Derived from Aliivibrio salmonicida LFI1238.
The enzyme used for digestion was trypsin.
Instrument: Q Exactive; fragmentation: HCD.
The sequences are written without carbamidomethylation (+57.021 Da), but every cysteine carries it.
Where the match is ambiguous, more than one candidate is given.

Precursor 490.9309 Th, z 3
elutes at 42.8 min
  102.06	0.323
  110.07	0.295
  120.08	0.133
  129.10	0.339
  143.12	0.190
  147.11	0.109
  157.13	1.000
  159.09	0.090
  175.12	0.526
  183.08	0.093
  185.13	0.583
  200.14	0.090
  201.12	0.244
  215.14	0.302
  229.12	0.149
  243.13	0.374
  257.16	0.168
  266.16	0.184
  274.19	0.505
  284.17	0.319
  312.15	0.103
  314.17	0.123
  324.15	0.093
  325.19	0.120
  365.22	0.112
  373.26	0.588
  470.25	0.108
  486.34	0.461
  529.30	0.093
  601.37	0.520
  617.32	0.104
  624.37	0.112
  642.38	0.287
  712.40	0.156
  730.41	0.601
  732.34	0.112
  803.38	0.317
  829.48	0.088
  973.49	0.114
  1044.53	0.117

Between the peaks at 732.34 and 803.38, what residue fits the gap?
gap=71.04; residue=alanine (A); residue mass=71.04

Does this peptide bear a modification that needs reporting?
No.

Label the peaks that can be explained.
y(1) +K	147.11
y(2) +H	284.17
y(3) +W	470.25
y(4) +F	617.32
y(5) +D	732.34
y(6) +A	803.38
y(8) +GI	973.49
y(9) +A	1044.53
b(2) +IA	185.13
y(1)-H2O	129.10
y(2)-H2O	266.16
a(2)	157.13
internal-AIE	314.17
imm E	102.06
imm H	110.07
imm F	120.08
imm W	159.09

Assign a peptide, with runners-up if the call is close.
IAIEAGIADFWHK (confidence 99%)
Probably mixed in: AKLESLVEDLVVR/3 at m/z 490.96, with y(1) 175.12, b(2) 200.14, y(2) 274.19, y(3) 373.26, y(4) 486.34, b(5) 529.30, y(5) 601.37, b(6) 642.38, y(6) 730.41, y(7) 829.48